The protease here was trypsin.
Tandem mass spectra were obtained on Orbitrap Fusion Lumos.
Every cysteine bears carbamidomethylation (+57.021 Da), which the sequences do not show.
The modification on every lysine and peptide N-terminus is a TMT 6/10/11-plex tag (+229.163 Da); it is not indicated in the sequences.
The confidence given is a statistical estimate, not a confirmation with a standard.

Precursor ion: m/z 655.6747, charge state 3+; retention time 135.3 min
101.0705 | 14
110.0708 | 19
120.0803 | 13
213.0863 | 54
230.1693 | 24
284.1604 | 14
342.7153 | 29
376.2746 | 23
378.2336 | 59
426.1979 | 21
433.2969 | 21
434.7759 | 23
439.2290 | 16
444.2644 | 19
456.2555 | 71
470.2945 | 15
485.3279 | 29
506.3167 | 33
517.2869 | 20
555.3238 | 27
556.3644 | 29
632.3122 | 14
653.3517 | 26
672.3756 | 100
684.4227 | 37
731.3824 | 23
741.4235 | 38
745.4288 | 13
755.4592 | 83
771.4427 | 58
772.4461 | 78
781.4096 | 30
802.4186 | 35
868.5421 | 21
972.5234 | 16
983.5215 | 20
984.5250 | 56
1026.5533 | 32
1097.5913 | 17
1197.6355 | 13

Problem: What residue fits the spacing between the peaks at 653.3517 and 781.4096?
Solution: The distance between the peaks is 128.0579, which fits the residue mass of glutamine (Q), 128.0586.

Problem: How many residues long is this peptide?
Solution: Length: 15 residues.

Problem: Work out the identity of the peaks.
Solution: y4 = 517.2869; y5 = 632.3122; y6 = 731.3824; y7 = 802.4186; y9 = 972.5234; b2 = 506.3167; b3 = 653.3517; b4 = 781.4096; immonium Q = 101.0705; tag ion = 230.1693

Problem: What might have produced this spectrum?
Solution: YIM(+15.99)QPDGLAVDWVGR, probability 99%

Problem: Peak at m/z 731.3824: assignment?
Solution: m/z 731.3824 is y6: the last 6 residues (VDWVGR), charge 1+.